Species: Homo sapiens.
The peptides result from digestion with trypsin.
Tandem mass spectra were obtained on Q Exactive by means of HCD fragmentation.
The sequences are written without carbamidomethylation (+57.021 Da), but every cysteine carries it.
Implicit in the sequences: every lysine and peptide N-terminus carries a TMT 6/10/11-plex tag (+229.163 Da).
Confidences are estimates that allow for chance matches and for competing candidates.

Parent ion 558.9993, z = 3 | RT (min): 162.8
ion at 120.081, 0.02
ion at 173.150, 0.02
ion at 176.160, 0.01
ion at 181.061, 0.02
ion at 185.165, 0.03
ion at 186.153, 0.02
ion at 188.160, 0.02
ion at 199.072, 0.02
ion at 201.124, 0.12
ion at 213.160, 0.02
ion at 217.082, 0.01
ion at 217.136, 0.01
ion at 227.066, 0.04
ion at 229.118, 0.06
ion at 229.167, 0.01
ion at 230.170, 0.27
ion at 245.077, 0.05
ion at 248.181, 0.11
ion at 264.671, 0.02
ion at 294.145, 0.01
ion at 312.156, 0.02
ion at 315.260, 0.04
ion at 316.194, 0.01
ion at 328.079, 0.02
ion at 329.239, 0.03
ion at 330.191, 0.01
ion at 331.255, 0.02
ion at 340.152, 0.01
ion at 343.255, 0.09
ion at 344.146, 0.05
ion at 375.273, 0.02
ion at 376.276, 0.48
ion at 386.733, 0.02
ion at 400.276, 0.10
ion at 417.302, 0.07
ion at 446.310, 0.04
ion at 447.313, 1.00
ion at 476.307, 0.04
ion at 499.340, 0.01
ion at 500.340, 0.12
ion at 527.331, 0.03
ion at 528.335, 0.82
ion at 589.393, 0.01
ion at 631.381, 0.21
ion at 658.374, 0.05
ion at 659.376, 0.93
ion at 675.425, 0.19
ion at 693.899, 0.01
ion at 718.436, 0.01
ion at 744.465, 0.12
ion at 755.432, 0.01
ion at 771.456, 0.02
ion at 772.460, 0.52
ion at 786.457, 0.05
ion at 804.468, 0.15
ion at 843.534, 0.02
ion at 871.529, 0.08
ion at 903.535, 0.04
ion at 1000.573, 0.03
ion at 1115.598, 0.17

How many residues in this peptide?
11 residues.

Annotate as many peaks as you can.
376.276 [y1 +K]; 447.313 [y2 +A]; 675.425 [y4 +DI]; 804.468 [y5 +E]; 903.535 [y6 +V]; 343.255 [b1 +L]; 400.276 [b2 +G]; 528.335 [b3 +Q]; 659.376 [b4 +M]; 772.460 [b5 +L]; 871.529 [b6 +V]; 1000.573 [b7 +E]; 1115.598 [b8 +D]; 786.457 [y5-H2O]; 755.432 [b5-NH3]; 315.260 [a1]; 500.340 [a3]; 631.381 [a4]; 744.465 [a5]; 843.534 [a6]; 185.165 [internal-LV-CO]; 201.124 [internal-VE-CO]; 213.160 [internal-LV]; 217.082 [internal-ED-CO]; 227.066 [internal-ED-H2O]; 229.118 [internal-VE]; 245.077 [internal-ED]; 344.146 [internal-VED]; 230.170 [tag ion]

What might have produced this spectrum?
1) LGQMLVEDIAK: firm, 99%

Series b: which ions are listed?
b1, b2, b3, b4, b5, b6, b7 and b8.

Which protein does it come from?
Glutathione hydrolase 5 proenzyme (GGT5, P36269), residues 240 to 250.

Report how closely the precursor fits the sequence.
The error is -1.9 ppm, given a calculated m/z of 559.0003.

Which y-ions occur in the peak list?
y1, y2, y4, y5 and y6.